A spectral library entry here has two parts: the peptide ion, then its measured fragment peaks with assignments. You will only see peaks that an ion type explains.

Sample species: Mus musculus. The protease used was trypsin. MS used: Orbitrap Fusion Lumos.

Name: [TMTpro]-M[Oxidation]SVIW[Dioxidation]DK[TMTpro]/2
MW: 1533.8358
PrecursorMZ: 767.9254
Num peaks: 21
305.214 43 intact tag
451.320 100 y1
452.250 23 b1
475.283 29 b2-CH4SO
511.288 4 a2
539.282 16 b2
548.336 4 y2-H2O
566.347 28 y2
574.352 52 b3-CH4SO
610.355 13 a3
638.350 24 b3
687.436 50 b4-CH4SO
751.434 17 b4
784.417 57 y3
897.500 49 y4
905.505 19 b5-CH4SO
969.505 6 b5
996.569 28 y5
1020.533 57 b6-CH4SO
1083.600 35 y6
1084.524 9 b6
Match confidence: highly likely

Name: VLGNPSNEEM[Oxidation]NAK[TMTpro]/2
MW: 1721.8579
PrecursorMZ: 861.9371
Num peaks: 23
185.164 35 a2
213.159 37 b2
270.180 18 b3
281.124 11 internal NPS-H2O
285.154 10 internal LGN
299.135 19 internal NPS
305.215 13 intact tag
384.224 11 b4
428.177 20 internal PSNE
451.319 100 y1
522.356 57 y2
557.218 15 internal PSNEE
636.399 53 y3
661.816 12 y9-NH3++
704.255 11 internal PSNEEM[Oxidation]
719.435 38 y4-CH4SO
783.433 32 y4
848.476 37 y5-CH4SO
912.476 35 y5
977.518 15 y6-CH4SO
1023.510 14 y6-H2O
1275.646 29 y9-CH4SO
1339.648 54 y9
Match confidence: almost certain

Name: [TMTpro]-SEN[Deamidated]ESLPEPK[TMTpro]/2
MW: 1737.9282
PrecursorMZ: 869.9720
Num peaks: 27
227.103 3 internal PE
305.214 13 intact tag
392.247 11 b1
451.320 14 y1
493.293 2 a2
521.290 5 b2
548.373 100 y2
636.316 24 b3
659.406 4 y3-H2O
677.414 3 y3
737.365 4 a4
765.359 16 b4
774.468 61 y4
824.394 8 a5
834.379 15 b5-H2O
852.390 46 b5
861.464 2 precursor-NH3++
887.550 5 y5
937.480 17 a6
947.465 13 b6-H2O
965.473 32 b6
974.585 2 y6
1062.532 3 b7
1103.625 3 y7
1163.578 4 a8
1173.565 2 b8-H2O
1191.570 16 b8
Match confidence: almost certain

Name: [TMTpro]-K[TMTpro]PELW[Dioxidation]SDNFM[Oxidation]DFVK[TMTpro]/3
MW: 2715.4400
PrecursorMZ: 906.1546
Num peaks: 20
120.080 8 immonium F
305.214 39 intact tag
410.137 7 internal FM[Oxidation]D
451.319 100 y1
538.853 7 b4++
550.387 40 y2
697.454 32 y3
709.519 24 a1
737.515 86 b1
760.313 5 internal PELW[Dioxidation]SD
812.482 20 y4
895.517 15 y5-CH4SO
963.608 11 b3
1076.685 6 b4
1156.621 9 y7-CH4SO
1294.765 9 b5
1496.821 20 b7
1610.861 20 b8
1729.939 14 a9
1757.937 13 b9
Match confidence: highly likely